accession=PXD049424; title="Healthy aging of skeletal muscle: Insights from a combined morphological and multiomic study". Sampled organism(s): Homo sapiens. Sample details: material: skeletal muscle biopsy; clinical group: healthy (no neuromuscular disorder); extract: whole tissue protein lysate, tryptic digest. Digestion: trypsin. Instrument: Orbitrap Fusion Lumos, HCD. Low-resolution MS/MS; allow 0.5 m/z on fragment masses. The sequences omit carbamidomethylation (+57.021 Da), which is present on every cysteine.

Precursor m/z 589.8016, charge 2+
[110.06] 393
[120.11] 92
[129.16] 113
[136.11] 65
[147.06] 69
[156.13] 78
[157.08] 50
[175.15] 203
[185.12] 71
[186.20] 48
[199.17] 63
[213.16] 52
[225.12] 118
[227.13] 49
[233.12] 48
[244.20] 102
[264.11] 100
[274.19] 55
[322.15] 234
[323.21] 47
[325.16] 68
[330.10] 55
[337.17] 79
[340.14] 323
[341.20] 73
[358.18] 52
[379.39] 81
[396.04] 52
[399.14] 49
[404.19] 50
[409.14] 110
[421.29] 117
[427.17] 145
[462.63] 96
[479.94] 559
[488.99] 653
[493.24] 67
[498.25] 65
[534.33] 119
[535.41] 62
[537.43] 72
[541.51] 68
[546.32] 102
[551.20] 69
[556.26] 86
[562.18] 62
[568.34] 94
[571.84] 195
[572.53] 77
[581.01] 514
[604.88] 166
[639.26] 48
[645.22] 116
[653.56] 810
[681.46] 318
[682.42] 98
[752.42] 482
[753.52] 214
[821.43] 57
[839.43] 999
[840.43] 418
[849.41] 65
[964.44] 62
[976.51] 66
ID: SDHSAFLFVR
Confidence: 0.99
Modifications: none | Cleavages seen: 9 of 9 | From protein: Myomesin-2 (MYOM2, P54296) | Location: 364-373 | Taxon: Homo sapiens | Observed mass: 1177.589 Da | Stretches of unproven order: none
Peak assignments:
- 110.06: imm. H
- 120.11: imm. F
- 175.15: y1
- 185.12: b2-H2O
- 274.19: y2
- 322.15: b3-H2O
- 340.14: b3
- 399.14: a4
- 404.19: y3-NH3
- 409.14: b4-H2O
- 421.29: y3
- 427.17: b4
- 479.94: y8-H2O++
- 488.99: y8++
- 498.25: b5
- 534.33: y4
- 546.32: y9++
- 581.01: precursor-H2O++
- 645.22: b6
- 681.46: y5
- 682.42: y5 isotope
- 752.42: y6
- 753.52: y6 isotope
- 821.43: y7-H2O
- 839.43: y7
- 840.43: y7 isotope